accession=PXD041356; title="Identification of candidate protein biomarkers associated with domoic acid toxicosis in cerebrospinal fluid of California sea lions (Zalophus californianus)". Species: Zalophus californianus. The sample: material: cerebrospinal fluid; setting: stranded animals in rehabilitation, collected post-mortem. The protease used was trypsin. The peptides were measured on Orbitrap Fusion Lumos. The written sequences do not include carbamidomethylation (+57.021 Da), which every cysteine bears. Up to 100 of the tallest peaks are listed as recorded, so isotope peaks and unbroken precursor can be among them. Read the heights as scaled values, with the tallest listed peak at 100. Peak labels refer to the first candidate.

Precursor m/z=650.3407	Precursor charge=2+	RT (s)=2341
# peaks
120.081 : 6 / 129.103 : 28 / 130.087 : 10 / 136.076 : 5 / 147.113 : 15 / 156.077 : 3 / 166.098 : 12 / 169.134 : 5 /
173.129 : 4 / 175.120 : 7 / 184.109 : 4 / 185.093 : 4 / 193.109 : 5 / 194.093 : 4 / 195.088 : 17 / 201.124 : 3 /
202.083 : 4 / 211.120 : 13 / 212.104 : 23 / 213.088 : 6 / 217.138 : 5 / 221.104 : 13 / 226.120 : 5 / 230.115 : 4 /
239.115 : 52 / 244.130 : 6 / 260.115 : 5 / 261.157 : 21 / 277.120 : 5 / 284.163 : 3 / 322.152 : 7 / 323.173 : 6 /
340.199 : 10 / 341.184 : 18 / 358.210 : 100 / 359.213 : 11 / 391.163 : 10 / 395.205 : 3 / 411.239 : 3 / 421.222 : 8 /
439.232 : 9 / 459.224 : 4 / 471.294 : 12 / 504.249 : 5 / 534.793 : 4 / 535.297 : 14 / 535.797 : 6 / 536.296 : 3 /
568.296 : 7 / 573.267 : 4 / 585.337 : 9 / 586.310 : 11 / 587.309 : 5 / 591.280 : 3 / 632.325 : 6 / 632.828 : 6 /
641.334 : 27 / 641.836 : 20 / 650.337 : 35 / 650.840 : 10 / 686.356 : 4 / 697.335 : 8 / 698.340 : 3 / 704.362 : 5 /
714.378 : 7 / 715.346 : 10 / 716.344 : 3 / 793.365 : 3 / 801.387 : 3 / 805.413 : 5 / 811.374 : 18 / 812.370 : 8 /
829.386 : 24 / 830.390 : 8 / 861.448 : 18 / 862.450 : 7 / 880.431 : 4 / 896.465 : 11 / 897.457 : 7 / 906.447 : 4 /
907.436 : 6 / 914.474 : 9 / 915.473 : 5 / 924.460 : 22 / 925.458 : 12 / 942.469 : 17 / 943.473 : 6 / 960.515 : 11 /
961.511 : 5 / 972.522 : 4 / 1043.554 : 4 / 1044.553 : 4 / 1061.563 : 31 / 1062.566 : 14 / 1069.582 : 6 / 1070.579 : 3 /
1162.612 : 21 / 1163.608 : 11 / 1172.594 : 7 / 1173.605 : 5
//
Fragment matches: 147.113: y1 | 261.157: y2 | 358.210: y3 | 471.294: y4 | 585.337: y5 | 714.378: y6 | 861.448: y7 | 960.515: y8 | 1061.563: y9 | 1162.612: y10 | 239.115: b2 | 439.232: b4 | 715.346: b6 | 829.386: b7 | 942.469: b8 | 129.103: y1-18 | 130.087: y1-17 | 244.130: y2-17 | 340.199: y3-18 | 341.184: y3-17 | 1043.554: y9-18 | 1044.553: y9-17 | 221.104: b2-18 | 322.152: b3-18 | 421.222: b4-18 | 568.296: b5-18 | 697.335: b6-18 | 811.374: b7-18 | 924.460: b8-18 | 211.120: a2 | 411.239: a4 | 801.387: a7 | 914.474: a8 | 641.334: p-18^2 | 650.337: p^2 | 173.129: TV-28 internal | 184.109: PN-28 internal | 201.124: TV internal | 212.104: PN internal | 277.120: FE internal | 391.163: FEN internal | 504.249: FENL internal | 120.081: immonium F | 359.213: y3 iso1 | 641.836: p-18^2 iso1 | 650.840: p^2 iso1 | 698.340: b6-18 iso1 | 716.344: b6 iso1 | 812.370: b7-18 iso1 | 830.390: b7 iso1 | 862.450: y7 iso1 | 915.473: a8 iso1 | 925.458: b8-18 iso1 | 943.473: b8 iso1 | 961.511: y8 iso1 | 1062.566: y9 iso1 | 1163.608: y10 iso1
Shortlist:
* HTTVFENLPNK - 99%
Modified residues: none
Chemical formula: C58H90N16O18
Monoisotopic mass: 1298.6619 Da
Intensity explained: 76%
Taxon: Zalophus californianus
Precursor neutral mass: 1298.667 Da